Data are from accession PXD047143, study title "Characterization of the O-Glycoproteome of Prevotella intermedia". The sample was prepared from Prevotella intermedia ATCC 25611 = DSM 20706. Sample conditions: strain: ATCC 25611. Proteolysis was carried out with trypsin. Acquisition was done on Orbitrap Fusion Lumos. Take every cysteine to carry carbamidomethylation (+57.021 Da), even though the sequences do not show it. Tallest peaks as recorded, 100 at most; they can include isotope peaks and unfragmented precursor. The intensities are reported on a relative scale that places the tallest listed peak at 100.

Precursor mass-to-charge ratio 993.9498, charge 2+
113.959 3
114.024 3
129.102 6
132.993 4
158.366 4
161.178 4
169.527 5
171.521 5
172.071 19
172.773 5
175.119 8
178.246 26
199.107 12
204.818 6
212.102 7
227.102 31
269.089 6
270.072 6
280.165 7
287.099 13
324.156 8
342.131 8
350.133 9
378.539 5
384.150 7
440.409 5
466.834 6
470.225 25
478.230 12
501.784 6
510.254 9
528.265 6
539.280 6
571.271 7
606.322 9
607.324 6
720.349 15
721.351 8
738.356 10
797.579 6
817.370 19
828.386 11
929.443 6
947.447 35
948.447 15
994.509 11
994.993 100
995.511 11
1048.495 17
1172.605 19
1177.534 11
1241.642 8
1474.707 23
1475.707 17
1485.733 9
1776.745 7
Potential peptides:
1. NGDPEPSIETPEDKPNFT (99%)
Mods: none
Mass error: -0.2 ppm
Explained intensity: 37%
Backbone bonds with an ion: 9 of 17
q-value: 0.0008
Peak assignments:
478.230 y4
606.322 y5
947.447 y8
1048.495 y9
1177.534 y10
1474.707 y13
172.071 b2
287.099 b3
384.150 b4
929.443 y8-H2O
269.089 b3-H2O
270.072 b3-NH3
324.156 internal-PEP
342.131 internal-DPE
470.225 internal-PEDK
528.265 internal-PSIET
607.324 y5 isotope
948.447 y8 isotope
1475.707 y13 isotope